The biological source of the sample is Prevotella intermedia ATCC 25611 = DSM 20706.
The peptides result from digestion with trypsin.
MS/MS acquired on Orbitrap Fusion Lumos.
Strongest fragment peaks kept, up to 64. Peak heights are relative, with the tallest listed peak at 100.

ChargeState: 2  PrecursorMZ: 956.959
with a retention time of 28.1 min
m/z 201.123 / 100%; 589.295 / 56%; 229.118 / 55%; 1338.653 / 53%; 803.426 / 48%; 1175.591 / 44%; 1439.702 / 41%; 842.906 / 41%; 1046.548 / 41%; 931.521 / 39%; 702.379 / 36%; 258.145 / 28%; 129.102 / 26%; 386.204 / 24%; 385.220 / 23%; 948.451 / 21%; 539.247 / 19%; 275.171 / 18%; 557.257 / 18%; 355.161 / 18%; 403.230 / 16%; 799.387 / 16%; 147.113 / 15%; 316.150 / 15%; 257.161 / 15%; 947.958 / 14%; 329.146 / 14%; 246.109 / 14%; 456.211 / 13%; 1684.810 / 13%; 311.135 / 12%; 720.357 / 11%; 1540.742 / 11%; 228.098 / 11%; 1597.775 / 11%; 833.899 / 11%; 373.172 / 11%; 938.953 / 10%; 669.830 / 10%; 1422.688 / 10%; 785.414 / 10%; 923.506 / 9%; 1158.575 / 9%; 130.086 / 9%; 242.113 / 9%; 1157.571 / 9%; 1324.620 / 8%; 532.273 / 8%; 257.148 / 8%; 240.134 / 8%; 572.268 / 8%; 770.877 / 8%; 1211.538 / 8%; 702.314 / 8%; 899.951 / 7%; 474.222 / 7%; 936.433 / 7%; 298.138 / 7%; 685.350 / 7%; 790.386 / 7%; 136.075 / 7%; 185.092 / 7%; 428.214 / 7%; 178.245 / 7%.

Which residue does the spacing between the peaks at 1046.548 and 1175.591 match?
The spacing comes out at 129.043. That corresponds to glutamate (E), residue mass 129.043.

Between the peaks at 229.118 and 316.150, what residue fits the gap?
The peaks are 87.032 apart, matching serine (S) with residue mass 87.032.

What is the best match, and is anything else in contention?
DLSGTTYEDKTLGEQQK (99%)

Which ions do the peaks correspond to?
147.113 is y1 | 275.171 is y2 | 403.230 is y3 | 532.273 is y4 | 589.295 is y5 | 702.379 is y6 | 803.426 is y7 | 931.521 is y8 | 1046.548 is y9 | 1175.591 is y10 | 1338.653 is y11 | 669.830 is y11^2 | 1439.702 is y12 | 720.357 is y12^2 | 1540.742 is y13 | 770.877 is y13^2 | 1597.775 is y14 | 799.387 is y14^2 | 1684.810 is y15 | 842.906 is y15^2 | 229.118 is b2 | 316.150 is b3 | 373.172 is b4 | 474.222 is b5 | 1211.538 is b11 | 1324.620 is b12 | 129.102 is y1-18 | 130.086 is y1-17 | 257.161 is y2-18 | 258.145 is y2-17 | 385.220 is y3-18 | 386.204 is y3-17 | 572.268 is y5-17 | 685.350 is y6-17 | 785.414 is y7-18 | 1157.571 is y10-18 | 790.386 is y14-18^2 | 833.899 is y15-18^2 | 298.138 is b3-18 | 355.161 is b4-18 | 456.211 is b5-18 | 557.257 is b6-18 | 201.123 is a2 | 947.958 is p-18^2 | 948.451 is p-17^2 | 228.098 is int(SGT-18) | 246.109 is int(SGT) | 428.214 is int(LGEQ) | 136.075 is Imm-Y | 1158.575 is y10-18 isotope

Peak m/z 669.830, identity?
At m/z 669.830: y11^2, corresponding to the last 11 residues (YEDKTLGEQQK), charge 2+.

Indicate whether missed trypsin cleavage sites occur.
Yes; the enzyme missed 1, after K10.

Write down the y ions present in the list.
y1, y2, y3, y4, y5, y6, y7, y8, y9, y10, y11, y12, y13, y14 and y15.

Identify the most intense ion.
The identity of the m/z 201.123 peak is a2: the first 2 residues (DL), charge 1+, minus CO.